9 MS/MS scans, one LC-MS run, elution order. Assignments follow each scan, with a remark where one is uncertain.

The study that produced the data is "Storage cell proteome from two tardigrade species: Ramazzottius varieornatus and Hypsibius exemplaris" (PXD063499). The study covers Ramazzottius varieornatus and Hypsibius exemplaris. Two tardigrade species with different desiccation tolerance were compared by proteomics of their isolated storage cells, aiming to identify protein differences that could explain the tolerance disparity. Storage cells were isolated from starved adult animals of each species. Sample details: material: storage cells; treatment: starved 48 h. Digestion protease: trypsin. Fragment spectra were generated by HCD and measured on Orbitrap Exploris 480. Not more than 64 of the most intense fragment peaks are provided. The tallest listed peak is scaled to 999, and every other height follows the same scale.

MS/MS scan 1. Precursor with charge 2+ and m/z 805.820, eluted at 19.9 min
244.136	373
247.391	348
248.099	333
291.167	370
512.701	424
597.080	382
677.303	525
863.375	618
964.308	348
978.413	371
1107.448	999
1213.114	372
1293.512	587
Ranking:
1) TSEGEEDGEAGEESGK (90%)
Peaks accounted for: 1107.448 (y11), 863.375 (y9), 1293.512 (y13), 978.413 (y10), 291.167 (y3)

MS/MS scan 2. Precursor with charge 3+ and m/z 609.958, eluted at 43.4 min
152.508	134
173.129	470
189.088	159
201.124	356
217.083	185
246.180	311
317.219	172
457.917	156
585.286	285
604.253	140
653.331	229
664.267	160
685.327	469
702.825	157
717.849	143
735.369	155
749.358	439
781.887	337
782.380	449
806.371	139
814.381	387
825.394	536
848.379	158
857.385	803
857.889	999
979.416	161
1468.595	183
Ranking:
1) LSEQAERYDEM[Oxidation]AAAVK with an M+1 precursor (99%)
Peaks accounted for: 857.889 (y15^2 isotope), 857.385 (y15^2), 825.394 (y15-CH4SO^2), 173.129 (a2), 685.327 (y12^2), 749.358 (y13^2), 201.124 (b2), 246.180 (y2), 585.286 (y10^2), 653.331 (y12-CH4SO^2), 217.083 (int SE), 317.219 (y3), 189.088 (int SE-CO), 848.379 (y15-H2O^2), 735.369 (y7)

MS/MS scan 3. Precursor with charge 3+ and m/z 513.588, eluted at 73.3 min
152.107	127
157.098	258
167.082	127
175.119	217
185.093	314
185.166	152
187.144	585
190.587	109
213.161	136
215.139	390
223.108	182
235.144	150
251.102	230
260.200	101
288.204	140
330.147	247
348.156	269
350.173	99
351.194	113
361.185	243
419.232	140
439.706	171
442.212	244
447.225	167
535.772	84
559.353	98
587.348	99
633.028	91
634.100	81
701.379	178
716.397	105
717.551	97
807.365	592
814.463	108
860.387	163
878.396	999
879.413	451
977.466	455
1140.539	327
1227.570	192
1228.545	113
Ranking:
1) ITPSYVAFT[Dehydrated]SEGER (45%)
2) ITPSYVAFTSE[Dehydrated]GER (20%)
3) ITPSYVAFTS[Dehydrated]EGER (20%)
These differ only in where the modification sits.
Peaks accounted for for the first candidate: 878.396 (y8), 807.365 (y7), 187.144 (a2), 977.466 (y9), 215.139 (b2), 1140.539 (y10), 185.093 (int PS), 348.156 (int PSY), 157.098 (int PS-CO), 330.147 (int PSY-H2O), 442.212 (y12^3), 361.185 (y3), 251.102 (int SY), 175.119 (y1), 1227.570 (y11), 223.108 (int SY-CO), 439.706 (y8^2), 447.225 (int PSYV), 860.387 (y8-H2O), 167.082 (int PS-H2O), 350.173 (int SYV)

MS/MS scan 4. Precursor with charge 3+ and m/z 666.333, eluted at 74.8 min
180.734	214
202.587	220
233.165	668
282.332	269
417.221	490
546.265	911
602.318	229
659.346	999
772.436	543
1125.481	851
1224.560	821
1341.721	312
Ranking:
1) FLEEHPGGEEVLLENAGR with an M+1 precursor (90%)
Peaks accounted for: 659.346 (y6), 546.265 (y5), 1125.481 (b10), 1224.560 (b11), 233.165 (a2), 772.436 (y7), 417.221 (y4)

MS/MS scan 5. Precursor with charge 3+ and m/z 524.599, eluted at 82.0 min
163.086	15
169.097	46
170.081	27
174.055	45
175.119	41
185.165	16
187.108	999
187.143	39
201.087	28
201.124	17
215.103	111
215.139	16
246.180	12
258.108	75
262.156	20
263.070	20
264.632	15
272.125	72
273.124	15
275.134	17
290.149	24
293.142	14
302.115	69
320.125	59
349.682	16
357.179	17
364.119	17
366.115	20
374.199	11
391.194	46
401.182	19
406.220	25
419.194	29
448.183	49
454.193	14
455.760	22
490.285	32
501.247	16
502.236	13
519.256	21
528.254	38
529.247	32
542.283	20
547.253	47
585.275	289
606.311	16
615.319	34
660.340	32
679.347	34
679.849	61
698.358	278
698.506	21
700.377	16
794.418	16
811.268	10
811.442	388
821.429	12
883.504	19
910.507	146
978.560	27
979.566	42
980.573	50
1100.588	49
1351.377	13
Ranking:
1) DVGAEW[Trp->Kynurenin]VILGHSER (90%)
Peaks accounted for: 187.108 (a2), 811.442 (y7), 585.275 (y5), 698.358 (y6), 910.507 (y8), 215.103 (b2), 258.108 (int GAE), 272.125 (b3), 302.115 (int EW[Trp->Kynurenin]-H2O), 320.125 (int EW[Trp->Kynurenin]), 448.183 (int GAEW[Trp->Kynurenin]), 1100.588 (y9), 391.194 (y3), 175.119 (y1), 528.254 (y4), 615.319 (y10^2), 679.347 (y12^2), 419.194 (int EW[Trp->Kynurenin]V), 201.087 (int AE), 290.149 (int W[Trp->Kynurenin]V), 455.760 (y8^2), 542.283 (y9-NH3^2), 262.156 (int W[Trp->Kynurenin]V-CO), 401.182 (int EW[Trp->Kynurenin]V-H2O), 357.179 (int VGAE), 606.311 (y10-H2O^2), 794.418 (y7-NH3), 349.682 (y6^2), 264.632 (y4^2), 454.193 (b5-H2O), 293.142 (y5^2)

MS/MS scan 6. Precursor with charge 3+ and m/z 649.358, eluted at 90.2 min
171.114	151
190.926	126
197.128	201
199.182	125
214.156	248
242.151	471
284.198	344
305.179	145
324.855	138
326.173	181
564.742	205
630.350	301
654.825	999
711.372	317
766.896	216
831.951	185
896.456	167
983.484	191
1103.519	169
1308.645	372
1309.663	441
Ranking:
1) GIILQLPLDSHEPIDSAK (90%)
Peaks accounted for: 654.825 (y12^2), 242.151 (int LQ), 1308.645 (y12), 284.198 (b3), 711.372 (y13^2), 630.350 (y6), 214.156 (int LQ-CO), 766.896 (y14-NH3^2), 983.484 (y9), 831.951 (y15^2), 326.173 (int PLD), 896.456 (y8), 171.114 (b2), 305.179 (y3)

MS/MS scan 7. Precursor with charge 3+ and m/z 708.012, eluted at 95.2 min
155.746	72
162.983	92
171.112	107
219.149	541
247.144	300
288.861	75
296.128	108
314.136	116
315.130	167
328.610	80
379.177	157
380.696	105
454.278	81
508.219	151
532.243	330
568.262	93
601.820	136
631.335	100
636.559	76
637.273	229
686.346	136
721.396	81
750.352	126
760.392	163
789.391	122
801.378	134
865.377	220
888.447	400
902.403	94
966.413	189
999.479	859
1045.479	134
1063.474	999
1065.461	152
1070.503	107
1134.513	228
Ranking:
1) FVVDLGEQVAPTDIEEGM[Oxidation]R with an M+1 precursor (99%)
Peaks accounted for: 1063.474 (y9), 999.479 (y9-CH4SO), 219.149 (a2), 888.447 (b8), 532.243 (y9^2), 247.144 (b2), 637.273 (y5), 1134.513 (y10), 865.377 (y7), 966.413 (y8), 315.130 (int GEQ), 760.392 (b7), 379.177 (y3), 508.219 (y4), 686.346 (y6-CH4SO), 1045.479 (y9-H2O), 801.378 (y7-CH4SO), 750.352 (y6), 314.136 (int PTD), 171.112 (int LG), 631.335 (b6)

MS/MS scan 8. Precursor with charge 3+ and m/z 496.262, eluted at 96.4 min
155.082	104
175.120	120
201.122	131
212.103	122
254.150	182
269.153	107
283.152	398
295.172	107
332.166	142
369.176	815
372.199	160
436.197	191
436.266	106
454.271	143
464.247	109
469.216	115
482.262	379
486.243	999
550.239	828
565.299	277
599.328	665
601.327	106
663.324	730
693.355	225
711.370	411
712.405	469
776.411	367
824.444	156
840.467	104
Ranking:
1) PGVDLTQLLNNM[Oxidation]R (99%)
Peaks accounted for: 486.243 (y4-CH4SO), 550.239 (y4), 369.176 (b4), 663.324 (y5), 599.328 (y5-CH4SO), 711.370 (b7), 482.262 (b5), 776.411 (y6), 565.299 (b6-H2O), 693.355 (b7-H2O), 436.197 (y3), 254.150 (b3), 372.199 (y3-CH4SO), 824.444 (b8), 332.166 (y5^2), 175.120 (y1), 464.247 (b5-H2O), 155.082 (b2), 840.467 (y7-CH4SO)

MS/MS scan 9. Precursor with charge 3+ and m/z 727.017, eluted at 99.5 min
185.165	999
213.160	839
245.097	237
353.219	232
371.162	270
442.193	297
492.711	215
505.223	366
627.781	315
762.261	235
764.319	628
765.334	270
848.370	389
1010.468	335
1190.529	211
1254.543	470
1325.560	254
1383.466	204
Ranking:
1) VIISAPSADAPM[Oxidation]FVCGVNEDK (85%)
2) none of these (15%)
Peaks accounted for: 185.165 (a2), 213.160 (b2), 764.319 (y7), 1254.543 (y11), 848.370 (y16^2), 505.223 (y4), 1010.468 (y9), 627.781 (y11^2), 442.193 (int PSADA), 1325.560 (y12)